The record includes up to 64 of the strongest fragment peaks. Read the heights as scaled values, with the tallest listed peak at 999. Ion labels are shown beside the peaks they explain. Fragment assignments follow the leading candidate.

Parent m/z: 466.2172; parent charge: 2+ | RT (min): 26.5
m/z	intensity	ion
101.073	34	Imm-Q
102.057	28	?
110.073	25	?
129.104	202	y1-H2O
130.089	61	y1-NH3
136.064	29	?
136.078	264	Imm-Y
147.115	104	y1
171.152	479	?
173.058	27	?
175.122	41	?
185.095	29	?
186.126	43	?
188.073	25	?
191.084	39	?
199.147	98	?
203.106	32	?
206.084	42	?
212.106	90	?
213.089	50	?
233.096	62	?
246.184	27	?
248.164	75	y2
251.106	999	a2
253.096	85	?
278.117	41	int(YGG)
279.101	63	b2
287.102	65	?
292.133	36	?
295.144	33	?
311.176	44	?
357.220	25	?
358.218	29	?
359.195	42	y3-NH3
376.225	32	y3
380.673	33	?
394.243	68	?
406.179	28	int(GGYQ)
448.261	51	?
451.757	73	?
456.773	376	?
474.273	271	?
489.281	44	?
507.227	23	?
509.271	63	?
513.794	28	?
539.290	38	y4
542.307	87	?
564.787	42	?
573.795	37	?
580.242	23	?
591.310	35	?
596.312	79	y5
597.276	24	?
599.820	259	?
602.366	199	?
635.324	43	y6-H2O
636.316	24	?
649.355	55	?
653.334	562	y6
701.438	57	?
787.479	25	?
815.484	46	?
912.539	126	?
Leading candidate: DYGGYQTK
Conf.: 99%
Modifications: none | Formula: C41H58N10O15 | Theoretical neutral mass: 930.4083 Da | Error: +12.4 ppm | Matched intensity: 43% | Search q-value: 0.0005 | Measured neutral mass: 930.420 Da

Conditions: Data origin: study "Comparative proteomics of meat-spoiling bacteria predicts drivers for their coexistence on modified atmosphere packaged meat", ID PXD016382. Sample details: material: bacterial cells; medium: meat simulation medium; time: exponential growth phase. Digestion of the proteins employed trypsin. MS instrument: Q Exactive HF-X | fragmentation: HCD.